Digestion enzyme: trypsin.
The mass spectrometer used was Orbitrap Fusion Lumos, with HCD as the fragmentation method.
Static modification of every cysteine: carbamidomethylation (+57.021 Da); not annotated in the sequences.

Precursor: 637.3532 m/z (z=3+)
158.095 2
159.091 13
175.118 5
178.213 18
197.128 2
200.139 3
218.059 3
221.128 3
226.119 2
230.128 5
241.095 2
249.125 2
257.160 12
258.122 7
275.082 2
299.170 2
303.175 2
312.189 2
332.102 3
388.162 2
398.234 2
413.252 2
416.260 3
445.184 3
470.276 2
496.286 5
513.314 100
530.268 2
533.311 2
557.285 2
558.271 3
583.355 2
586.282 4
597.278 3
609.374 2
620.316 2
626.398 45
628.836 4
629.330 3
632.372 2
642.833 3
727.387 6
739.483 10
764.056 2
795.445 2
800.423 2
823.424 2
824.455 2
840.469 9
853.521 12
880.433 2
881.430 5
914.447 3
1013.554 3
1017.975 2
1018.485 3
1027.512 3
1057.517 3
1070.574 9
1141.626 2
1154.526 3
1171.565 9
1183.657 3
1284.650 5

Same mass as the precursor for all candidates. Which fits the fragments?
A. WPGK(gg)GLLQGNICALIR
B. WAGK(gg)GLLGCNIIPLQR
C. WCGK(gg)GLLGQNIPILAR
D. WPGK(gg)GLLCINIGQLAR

Option B. The counts of b and y ions that match are 1 for A, 20 for B, 1 for C and 1 for D.

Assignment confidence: very high, 99%
Peak labels: 513.31 (y4), 626.40 (y5), 159.09 (imm(W)), 257.16 (y4 2+), 853.52 (y7), 739.48 (y6), 1070.57 (y9), 840.47 (b7), 1171.57 (b10), 258.12 (b2), 727.39 (b6), 175.12 (y1), 230.13 (a2), 1284.65 (b11), 496.29 (y4-NH3), 586.28 (b10 2+), 1183.66 (y10), 1154.53 (b10-NH3), 332.10 (internal GCN), 642.83 (b11 2+), 416.26 (y3), 597.28 (b5-NH3), 1057.52 (b9), 1013.55 (y8), 445.18 (internal LGCN), 218.06 (internal GC), 413.25 (internal K(gg)GL), 303.18 (y2), 388.16 (internal CNI), 557.29 (b4), 609.37 (y5-NH3), 275.08 (internal CN)